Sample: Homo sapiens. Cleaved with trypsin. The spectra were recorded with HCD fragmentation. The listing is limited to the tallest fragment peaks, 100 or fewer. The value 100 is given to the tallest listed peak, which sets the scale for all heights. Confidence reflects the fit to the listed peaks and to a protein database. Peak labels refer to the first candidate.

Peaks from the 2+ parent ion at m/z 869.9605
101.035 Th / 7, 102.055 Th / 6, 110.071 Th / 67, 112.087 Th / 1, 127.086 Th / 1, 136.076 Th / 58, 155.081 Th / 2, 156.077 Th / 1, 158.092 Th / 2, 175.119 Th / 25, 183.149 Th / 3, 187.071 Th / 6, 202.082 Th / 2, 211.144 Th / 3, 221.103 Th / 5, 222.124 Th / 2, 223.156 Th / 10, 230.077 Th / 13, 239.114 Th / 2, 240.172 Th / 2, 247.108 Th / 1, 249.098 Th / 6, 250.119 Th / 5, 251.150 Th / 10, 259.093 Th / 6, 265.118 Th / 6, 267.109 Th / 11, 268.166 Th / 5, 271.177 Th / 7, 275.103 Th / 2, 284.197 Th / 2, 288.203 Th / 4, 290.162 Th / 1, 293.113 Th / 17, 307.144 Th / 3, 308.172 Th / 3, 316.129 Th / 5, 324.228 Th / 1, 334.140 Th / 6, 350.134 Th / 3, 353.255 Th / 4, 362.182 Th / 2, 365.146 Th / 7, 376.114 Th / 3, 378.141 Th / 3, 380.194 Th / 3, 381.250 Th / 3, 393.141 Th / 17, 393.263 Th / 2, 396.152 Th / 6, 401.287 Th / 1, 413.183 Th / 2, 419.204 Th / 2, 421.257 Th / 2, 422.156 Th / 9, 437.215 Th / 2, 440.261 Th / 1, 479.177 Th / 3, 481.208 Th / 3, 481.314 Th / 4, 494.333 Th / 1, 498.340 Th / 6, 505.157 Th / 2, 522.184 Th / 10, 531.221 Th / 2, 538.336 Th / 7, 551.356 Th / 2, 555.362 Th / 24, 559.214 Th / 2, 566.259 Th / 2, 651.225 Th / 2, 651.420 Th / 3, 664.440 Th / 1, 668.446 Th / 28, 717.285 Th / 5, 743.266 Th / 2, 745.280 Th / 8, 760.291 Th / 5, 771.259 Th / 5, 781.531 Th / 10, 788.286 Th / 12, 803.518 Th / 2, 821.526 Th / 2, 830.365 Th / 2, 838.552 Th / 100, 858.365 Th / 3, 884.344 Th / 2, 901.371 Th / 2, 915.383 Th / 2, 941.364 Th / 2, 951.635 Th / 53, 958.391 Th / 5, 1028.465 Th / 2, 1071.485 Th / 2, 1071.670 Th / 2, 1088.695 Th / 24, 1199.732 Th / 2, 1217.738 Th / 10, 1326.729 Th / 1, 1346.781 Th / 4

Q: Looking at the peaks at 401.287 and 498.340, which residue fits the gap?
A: Taking the difference yields 97.053, in agreement with proline (P), residue mass 97.053.

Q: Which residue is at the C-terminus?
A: Arginine, written R.

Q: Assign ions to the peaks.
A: 175.119 [y1]; 288.203 [y2]; 401.287 [y3]; 498.340 [y4]; 555.362 [y5]; 668.446 [y6]; 781.531 [y7]; 838.552 [y8]; 951.635 [y9]; 1088.695 [y10]; 1217.738 [y11]; 1346.781 [y12]; 101.035 [b1]; 230.077 [b2]; 393.141 [b3]; 522.184 [b4]; 651.225 [b5]; 788.286 [b6]; 901.371 [b7]; 958.391 [b8]; 1071.485 [b9]; 158.092 [y1-NH3]; 271.177 [y2-NH3]; 481.314 [y4-NH3]; 538.336 [y5-NH3]; 651.420 [y6-NH3]; 821.526 [y8-NH3]; 1071.670 [y10-NH3]; 1199.732 [y11-H2O]; 202.082 [a2]; 365.146 [a3]; 760.291 [a6]; 127.086 [int(GP-CO)]; 155.081 [int(GP)]; 183.149 [int(PI-CO)]; 211.144 [int(PI)]; 223.156 [int(HL-CO)]; 239.114 [int(EH-CO)]; 249.098 [int(EH-H2O)]; 251.150 [int(HL)]; 259.093 [int(EE)]; 265.118 [int(EY-CO)]; 267.109 [int(EH)]; 268.166 [int(LGP)]; 275.103 [int(EY-H2O)]; 284.197 [int(LGI)]; 293.113 [int(EY)]; 308.172 [int(HLG)]; 324.228 [int(PII)]; 362.182 [int(EHL-H2O)]; 378.141 [int(EEH-H2O)]; 380.194 [int(EHL)]; 381.250 [int(ILGP)]; 396.152 [int(EEH)]; 421.257 [int(HLGI)]; 422.156 [int(EYE)]; 437.215 [int(EHLG)]; 559.214 [int(YEEH)]; 102.055 [imm. E]; 110.071 [imm. H]; 112.087 [imm. R-NH3]; 136.076 [imm. Y]

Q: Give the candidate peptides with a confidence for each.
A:
1. [Carbamyl]-GEYEEHLGILGPIIR (very strong, 99%)